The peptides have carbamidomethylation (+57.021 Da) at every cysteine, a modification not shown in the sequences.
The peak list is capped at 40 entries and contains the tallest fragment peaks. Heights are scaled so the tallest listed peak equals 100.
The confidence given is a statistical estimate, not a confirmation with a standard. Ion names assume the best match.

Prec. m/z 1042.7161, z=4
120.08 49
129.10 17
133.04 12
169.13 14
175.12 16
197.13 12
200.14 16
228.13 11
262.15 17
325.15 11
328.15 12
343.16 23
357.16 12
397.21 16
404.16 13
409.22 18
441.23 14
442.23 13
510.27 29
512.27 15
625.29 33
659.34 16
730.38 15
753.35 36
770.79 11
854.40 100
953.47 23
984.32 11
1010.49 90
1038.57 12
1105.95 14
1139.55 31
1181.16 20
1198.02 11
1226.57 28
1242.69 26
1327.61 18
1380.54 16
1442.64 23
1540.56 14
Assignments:
120.08	F immonium
133.04	C(cam) immonium
169.13	internal PV-CO
175.12	y1
197.13	internal PV
262.15	y2
328.15	internal PTE
357.16	internal CPV
397.21	internal GPLE
404.16	b3
409.22	y3
441.23	internal PTEL
510.27	y4
512.27	internal PTELA
625.29	y5
659.34	internal PTELAF
753.35	y6
770.79	b12^2
854.40	y7
953.47	y8
1010.49	y9
1105.95	b18^2
1198.02	b20^2
1226.57	y11
1327.61	y12
1380.54	b11
1442.64	y13
1540.56	b12
First choice: DKCPCCYGPLECPVFPTELAFALDTSEGVTQDTFSR, probability 0.98
PTMs: only the fixed ones
Theoretical neutral mass: 4166.8370 Da
Precursor mass error: -0.4 ppm
Cleavages seen: 17 of 35
Residues whose order the peaks leave open: D1-C3, P4-E11, P13-E18, L19-A20, F21-L23, S26-E27

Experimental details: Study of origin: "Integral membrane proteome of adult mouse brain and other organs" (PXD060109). The sample was obtained from Mus musculus. Proteins were digested with trypsin.